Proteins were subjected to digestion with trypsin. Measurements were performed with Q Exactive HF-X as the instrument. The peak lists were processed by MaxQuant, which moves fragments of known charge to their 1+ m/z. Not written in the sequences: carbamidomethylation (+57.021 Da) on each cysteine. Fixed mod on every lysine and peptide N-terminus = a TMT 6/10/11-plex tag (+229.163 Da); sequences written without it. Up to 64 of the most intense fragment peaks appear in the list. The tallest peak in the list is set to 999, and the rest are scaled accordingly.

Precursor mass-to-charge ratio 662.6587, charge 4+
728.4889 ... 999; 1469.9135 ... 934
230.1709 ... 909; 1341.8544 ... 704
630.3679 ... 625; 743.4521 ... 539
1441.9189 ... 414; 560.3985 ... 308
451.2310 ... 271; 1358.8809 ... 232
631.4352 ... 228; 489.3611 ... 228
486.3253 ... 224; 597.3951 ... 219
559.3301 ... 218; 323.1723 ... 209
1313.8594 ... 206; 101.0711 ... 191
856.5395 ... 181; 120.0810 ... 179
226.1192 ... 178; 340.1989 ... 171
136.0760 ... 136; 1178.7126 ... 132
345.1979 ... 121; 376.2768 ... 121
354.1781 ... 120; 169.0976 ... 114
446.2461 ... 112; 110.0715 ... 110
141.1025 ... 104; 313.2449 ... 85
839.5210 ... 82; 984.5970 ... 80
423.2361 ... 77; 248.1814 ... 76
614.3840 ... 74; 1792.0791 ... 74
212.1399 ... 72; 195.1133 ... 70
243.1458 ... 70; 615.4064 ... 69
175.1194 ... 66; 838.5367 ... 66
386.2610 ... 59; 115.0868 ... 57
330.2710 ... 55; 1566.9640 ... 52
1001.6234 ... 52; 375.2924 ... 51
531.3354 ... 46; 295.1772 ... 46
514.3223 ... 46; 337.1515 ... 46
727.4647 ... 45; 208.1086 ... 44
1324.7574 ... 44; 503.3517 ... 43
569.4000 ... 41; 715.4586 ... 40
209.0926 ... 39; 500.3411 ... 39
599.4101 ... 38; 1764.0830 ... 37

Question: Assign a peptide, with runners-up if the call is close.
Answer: DTLALLQKQPPQQPAAKI
Estimated confidence: almost certain, 99%

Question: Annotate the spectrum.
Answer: {"immonium Q": 101.0711, "internal-PA-CO": 141.1025, "internal-PA": 169.0976, "internal-PP": 195.1133, "internal-QP": 226.1192, "whole tag": 230.1709, "internal-QPP": 323.1723, "b1": 345.1979, "internal-PQQ": 354.1781, "b2": 446.2461, "internal-QPPQ": 451.2310, "internal-QK": 486.3253, "y2": 489.3611, "internal-AAK": 500.3411, "a3": 531.3354, "b3": 559.3301, "y3": 560.3985, "internal-PAAK": 597.3951, "internal-LQK": 599.4101, "internal-QKQ": 614.3840, "b4": 630.3679, "y4": 631.4352, "a5": 715.4586, "internal-LQKQ": 727.4647, "y5": 728.4889, "b5": 743.4521, "b17(3+)": 839.5210, "b6": 856.5395, "b7": 984.5970, "y9": 1178.7126, "a8": 1313.8594, "b8": 1341.8544, "a9": 1441.9189, "b9": 1469.9135, "b10": 1566.9640, "a12": 1764.0830, "b12": 1792.0791}